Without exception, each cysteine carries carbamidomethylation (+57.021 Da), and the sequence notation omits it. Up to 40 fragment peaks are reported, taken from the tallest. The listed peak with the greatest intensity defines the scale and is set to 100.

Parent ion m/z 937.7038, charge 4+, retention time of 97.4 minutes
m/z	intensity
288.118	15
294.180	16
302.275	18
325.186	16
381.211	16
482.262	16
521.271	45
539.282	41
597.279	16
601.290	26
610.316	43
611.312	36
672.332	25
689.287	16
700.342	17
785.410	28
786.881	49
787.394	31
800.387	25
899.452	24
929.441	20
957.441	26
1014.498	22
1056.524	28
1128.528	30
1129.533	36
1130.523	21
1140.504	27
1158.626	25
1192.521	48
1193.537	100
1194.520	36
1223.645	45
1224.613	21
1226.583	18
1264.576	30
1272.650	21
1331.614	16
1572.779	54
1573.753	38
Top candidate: VSEALEAAGEPLEEGSGLSYSVPTGNFGDVLAGYYAK
ID confidence: 90%
Other contenders: nothing close
Mods: none
Elemental formula: C167H251N39O59
Cleavages seen: 9 of 36
Organism: Ectocarpus siliculosus
Neutral mass: 3746.786 Da
Order taken from the database: V1-A7, A8-E10, P11-E13, E14-V22, P23-F27, G28-V30, G33-Y34, Y35-K37
Peak assignments: 288.118 -> internal SEA; 381.211 -> y3; 482.262 -> b5-H2O; 601.290 -> y5; 672.332 -> y6; 700.342 -> b7; 785.410 -> y7; 786.881 -> y15^2; 957.441 -> b10; 1056.524 -> y10; 1226.583 -> y24^2; 1572.779 -> y15

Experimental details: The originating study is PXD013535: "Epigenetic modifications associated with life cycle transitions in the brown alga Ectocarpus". Sample species: Ectocarpus siliculosus. Sample details: strain: Ec32; material: histones from isolated nuclei; extract: acid-extracted histones, SDS-PAGE gel band, protease digest. Proteins were cut into peptides with trypsin. Measured on Q Exactive HF-X (HCD).